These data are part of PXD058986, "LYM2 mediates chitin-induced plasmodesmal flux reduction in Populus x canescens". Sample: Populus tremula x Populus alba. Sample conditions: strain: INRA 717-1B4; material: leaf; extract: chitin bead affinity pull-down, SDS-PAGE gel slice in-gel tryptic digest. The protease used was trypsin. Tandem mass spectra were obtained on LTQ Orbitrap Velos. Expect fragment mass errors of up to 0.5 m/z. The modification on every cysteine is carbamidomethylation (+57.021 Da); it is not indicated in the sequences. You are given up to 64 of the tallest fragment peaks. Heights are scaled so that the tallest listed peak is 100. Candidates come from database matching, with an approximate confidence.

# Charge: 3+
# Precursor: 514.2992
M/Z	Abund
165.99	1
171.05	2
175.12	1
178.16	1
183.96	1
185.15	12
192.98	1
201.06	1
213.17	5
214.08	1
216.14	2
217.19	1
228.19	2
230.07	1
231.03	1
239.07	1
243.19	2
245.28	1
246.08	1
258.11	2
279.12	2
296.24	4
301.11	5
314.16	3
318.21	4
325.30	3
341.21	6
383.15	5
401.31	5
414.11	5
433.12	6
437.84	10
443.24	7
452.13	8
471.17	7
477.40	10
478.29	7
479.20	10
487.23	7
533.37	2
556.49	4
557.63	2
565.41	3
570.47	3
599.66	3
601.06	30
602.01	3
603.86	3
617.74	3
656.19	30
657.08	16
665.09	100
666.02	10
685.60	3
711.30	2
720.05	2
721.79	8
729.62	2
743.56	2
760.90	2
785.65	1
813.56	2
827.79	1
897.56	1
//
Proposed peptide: VIQATLSNLLHGFK
Probability: 0.90
Modified residues: none
Precursor mass error: -1.0 ppm
Backbone bonds with an ion: 4 of 13
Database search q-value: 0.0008
Measured neutral mass: 1539.876 Da
Peak identities:
m/z 185.15: a2
m/z 213.17: b2
m/z 341.21: b3
m/z 437.84: y12-H2O 3+
m/z 565.41: y10 2+
m/z 601.06: y11 2+
m/z 656.19: y12-H2O 2+ or y12-NH3 2+
m/z 665.09: y12 2+
m/z 721.79: y13 2+